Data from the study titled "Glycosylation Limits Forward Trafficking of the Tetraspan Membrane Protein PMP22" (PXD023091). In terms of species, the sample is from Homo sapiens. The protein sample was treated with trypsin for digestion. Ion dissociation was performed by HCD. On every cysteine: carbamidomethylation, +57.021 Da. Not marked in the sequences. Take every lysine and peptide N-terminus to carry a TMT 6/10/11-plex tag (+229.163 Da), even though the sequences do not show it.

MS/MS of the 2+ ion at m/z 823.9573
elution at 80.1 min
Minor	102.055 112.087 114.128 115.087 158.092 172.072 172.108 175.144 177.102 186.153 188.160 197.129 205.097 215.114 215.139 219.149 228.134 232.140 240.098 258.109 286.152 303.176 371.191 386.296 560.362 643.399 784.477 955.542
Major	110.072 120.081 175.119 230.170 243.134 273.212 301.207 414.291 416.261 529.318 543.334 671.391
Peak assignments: 175.119 (y_1 +R), 232.140 (y_2 +G), 303.176 (y_3 +A), 416.261 (y_4 +L), 301.207 (b_1 +A), 414.291 (b_2 +L), 543.334 (b_3 +E), 671.391 (b_4 +Q), 784.477 (b_5 +L), 955.542 (b_7 +NG), 158.092 (y_1-NH3), 215.114 (y_2-NH3), 286.152 (y_3-NH3), 273.212 (a_1), 386.296 (a_2), 643.399 (a_4), 172.072 (int. NG), 177.102 (int. GF-CO), 205.097 (int. GF), 215.139 (int. LE-CO), 228.134 (int. LN), 240.098 (int. EQ-H2O), 243.134 (int. LE), 258.109 (int. EQ), 371.191 (int. LEQ), 102.055 (E immonium), 112.087 (R-NH3 immonium), 120.081 (F immonium), 230.170 (intact tag)
Interpretation: ALEQLNGFELAGR (99%)
Elemental formula: C70[13C]4H120N19[15N]O22 | Theoretical neutral mass: 1645.8991 Da | Matched intensity: 77% | Bond coverage: 10 of 12 | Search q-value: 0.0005